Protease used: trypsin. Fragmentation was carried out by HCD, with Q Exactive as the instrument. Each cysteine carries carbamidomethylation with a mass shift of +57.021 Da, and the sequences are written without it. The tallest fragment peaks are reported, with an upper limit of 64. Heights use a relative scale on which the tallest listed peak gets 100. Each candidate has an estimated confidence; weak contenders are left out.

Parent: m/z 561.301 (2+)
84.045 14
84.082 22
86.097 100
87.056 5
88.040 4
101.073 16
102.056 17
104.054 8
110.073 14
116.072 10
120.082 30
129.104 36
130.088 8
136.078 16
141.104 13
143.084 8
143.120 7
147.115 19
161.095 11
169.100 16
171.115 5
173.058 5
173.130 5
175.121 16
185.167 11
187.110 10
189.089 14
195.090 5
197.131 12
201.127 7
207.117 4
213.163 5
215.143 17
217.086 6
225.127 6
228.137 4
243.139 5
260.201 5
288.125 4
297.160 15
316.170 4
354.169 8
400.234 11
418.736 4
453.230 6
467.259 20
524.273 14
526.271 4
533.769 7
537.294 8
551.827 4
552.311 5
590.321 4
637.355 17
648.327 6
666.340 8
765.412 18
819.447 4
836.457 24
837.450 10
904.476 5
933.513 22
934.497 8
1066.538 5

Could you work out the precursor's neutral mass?
Mass (neutral) 1120.587 Da, computed as (m/z − 1.00728) × 2.

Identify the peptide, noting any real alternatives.
STPAQLAFMR (99%)

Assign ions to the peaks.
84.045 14 imm(Q-NH3)
84.082 22 unknown
86.097 100 imm(L/I)
87.056 5 unknown
88.040 4 unknown
101.073 16 imm(Q)
102.056 17 unknown
104.054 8 imm(M)
110.073 14 unknown
116.072 10 unknown
120.082 30 imm(F)
129.104 36 unknown
130.088 8 unknown
136.078 16 unknown
141.104 13 unknown
143.084 8 unknown
143.120 7 unknown
147.115 19 unknown
161.095 11 a2
169.100 16 unknown
171.115 5 unknown
173.058 5 unknown
173.130 5 unknown
175.121 16 y1
185.167 11 unknown
187.110 10 unknown
189.089 14 b2
195.090 5 unknown
197.131 12 unknown
201.127 7 unknown
207.117 4 unknown
213.163 5 unknown
215.143 17 unknown
217.086 6 unknown
225.127 6 unknown
228.137 4 unknown
243.139 5 unknown
260.201 5 unknown
288.125 4 unknown
297.160 15 internal-PAQ
316.170 4 unknown
354.169 8 unknown
400.234 11 unknown
418.736 4 y7²⁺
453.230 6 y3
467.259 20 y8²⁺
524.273 14 y4
526.271 4 unknown
533.769 7 unknown
537.294 8 unknown
551.827 4 unknown
552.311 5 unknown
590.321 4 unknown
637.355 17 y5
648.327 6 unknown
666.340 8 unknown
765.412 18 y6
819.447 4 unknown
836.457 24 y7
837.450 10 unknown
904.476 5 unknown
933.513 22 y8
934.497 8 unknown
1066.538 5 unknown

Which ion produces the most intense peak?
At m/z 86.097: imm(L/I), corresponding to the immonium ion of leucine or isoleucine.

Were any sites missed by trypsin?
The peptide contains none.

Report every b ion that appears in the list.
b2.